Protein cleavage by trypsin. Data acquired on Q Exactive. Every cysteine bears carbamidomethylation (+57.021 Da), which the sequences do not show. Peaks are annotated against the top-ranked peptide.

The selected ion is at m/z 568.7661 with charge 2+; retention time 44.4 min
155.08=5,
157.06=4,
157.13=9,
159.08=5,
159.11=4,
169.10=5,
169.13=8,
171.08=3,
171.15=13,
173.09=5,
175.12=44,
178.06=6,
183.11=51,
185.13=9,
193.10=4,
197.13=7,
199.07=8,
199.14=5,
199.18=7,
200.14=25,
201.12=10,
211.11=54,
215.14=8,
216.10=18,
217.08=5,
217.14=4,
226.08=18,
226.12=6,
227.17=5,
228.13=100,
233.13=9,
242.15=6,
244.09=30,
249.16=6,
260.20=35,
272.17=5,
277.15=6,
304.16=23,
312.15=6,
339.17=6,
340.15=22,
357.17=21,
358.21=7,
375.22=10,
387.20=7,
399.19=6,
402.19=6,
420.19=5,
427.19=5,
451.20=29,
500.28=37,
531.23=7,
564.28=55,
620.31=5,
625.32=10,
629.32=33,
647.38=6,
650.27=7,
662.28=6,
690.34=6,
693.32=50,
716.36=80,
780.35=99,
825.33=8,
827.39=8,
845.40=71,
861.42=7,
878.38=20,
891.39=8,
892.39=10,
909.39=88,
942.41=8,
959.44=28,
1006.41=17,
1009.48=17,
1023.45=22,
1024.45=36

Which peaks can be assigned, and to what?
y1 +R = 175.12, y2 +E = 304.16, y3 +M[Oxidation] = 451.20, y4 +L = 564.28, y5 +E = 693.32, y6 +S = 780.35, y7 +E = 909.39, y8 +N = 1023.45, b2 +LN = 228.13, b3 +E = 357.17, y3-CH4SO = 387.20, y4-CH4SO = 500.28, y5-CH4SO = 629.32, y6-CH4SO = 716.36, y7-CH4SO = 845.40, y7-H2O = 891.39, y8-CH4SO = 959.44, y8-NH3 = 1006.41, b2-NH3 = 211.11, b3-H2O = 339.17, b3-NH3 = 340.15, b4-NH3 = 427.19, a2 = 200.14, int ES-H2O = 199.07, int NE-CO = 216.10, int ES = 217.08, int NE-H2O = 226.08, int NE = 244.09

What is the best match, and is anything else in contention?
* LNESELM[Oxidation]ER (99%)

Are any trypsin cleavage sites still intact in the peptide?
Missed cleavages: none.

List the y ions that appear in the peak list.
y1, y2, y3, y4, y5, y6, y7 and y8.

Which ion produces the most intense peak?
The ion b2 gives the peak at m/z 228.13; it corresponds to the first 2 residues (LN), charge 1+.

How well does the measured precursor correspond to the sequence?
From the calculated m/z, 568.7662, an error of -0.3 ppm follows.